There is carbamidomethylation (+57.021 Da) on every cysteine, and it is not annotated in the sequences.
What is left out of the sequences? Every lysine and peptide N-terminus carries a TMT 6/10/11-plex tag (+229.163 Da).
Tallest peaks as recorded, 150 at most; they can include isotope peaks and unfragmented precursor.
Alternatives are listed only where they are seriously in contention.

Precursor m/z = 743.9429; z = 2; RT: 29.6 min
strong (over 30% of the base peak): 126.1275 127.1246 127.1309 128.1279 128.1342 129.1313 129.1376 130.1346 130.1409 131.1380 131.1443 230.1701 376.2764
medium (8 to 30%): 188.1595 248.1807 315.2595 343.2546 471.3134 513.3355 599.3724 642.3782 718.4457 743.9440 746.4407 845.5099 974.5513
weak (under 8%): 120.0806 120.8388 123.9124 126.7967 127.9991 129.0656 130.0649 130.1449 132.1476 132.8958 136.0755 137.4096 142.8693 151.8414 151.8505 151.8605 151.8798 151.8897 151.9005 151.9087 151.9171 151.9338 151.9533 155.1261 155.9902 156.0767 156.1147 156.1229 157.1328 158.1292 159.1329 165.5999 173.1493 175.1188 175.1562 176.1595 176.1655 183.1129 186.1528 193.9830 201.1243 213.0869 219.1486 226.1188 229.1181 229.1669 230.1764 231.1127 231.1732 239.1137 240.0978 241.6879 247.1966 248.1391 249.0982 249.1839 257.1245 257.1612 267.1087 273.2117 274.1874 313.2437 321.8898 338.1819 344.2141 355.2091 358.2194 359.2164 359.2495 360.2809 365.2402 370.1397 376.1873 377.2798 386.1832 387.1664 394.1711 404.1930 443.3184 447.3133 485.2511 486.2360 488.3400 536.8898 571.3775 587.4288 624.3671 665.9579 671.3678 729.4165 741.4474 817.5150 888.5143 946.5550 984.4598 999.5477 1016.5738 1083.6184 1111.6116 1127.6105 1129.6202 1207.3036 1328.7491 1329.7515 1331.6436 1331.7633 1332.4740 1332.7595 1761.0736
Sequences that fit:
1) LQQFVEHK | 99%
Modifications: only the fixed ones; Molecular formula: C63[13C]8H113N15[15N]2O17; Cleavages seen: 7 of 7; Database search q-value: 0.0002; From protein: Microtubule-actin cross-linking factor 1 (Macf1, D3ZHV2); Residues: 2166-2173; Organism: Rattus norvegicus; Observed mass: 1485.871 Da; Order not fixed by the main ion series: none
Interpreted peaks: 120.08 (Imm-F); 126.13 (tag reporter); 127.12 (tag reporter); 127.13 (tag reporter); 128.13 (tag reporter); 128.13 (tag reporter); 129.13 (tag reporter); 129.14 (tag reporter); 130.13 (tag reporter); 130.14 (tag reporter); 130.14 (tag reporter); 131.14 (tag reporter); 131.14 (tag reporter); 132.15 (tag reporter isotope); 201.12 (int(VE-CO)); 229.12 (int(VE)); 230.17 (tag ion); 231.17 (tag ion isotope); 239.11 (int(EH-CO)); 249.10 (int(EH-H2O)); 257.12 (int(QQ)); 267.11 (int(EH)); 315.26 (a1); 343.25 (b1); 359.25 (y1-NH3); 376.19 (int(FVE)); 376.28 (y1); 377.28 (y1 isotope); 404.19 (int(QQF)); 443.32 (a2); 471.31 (b2); 513.34 (y2); 571.38 (a3); 599.37 (b3); 624.37 (y3-H2O); 642.38 (y3); 718.45 (a4); 729.42 (b4-NH3); 741.45 (y4); 743.94 (precursor++); 746.44 (b4); 817.52 (a5); 845.51 (b5); 888.51 (y5); 946.56 (a6); 974.55 (b6); 999.55 (y6-NH3); 1016.57 (y6); 1083.62 (a7); 1111.61 (b7); 1127.61 (y7-NH3)

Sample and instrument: The origin of the sample is Rattus norvegicus. Sample details: material: whole brain. Protease used: trypsin. These are HCD spectra acquired on Orbitrap Fusion.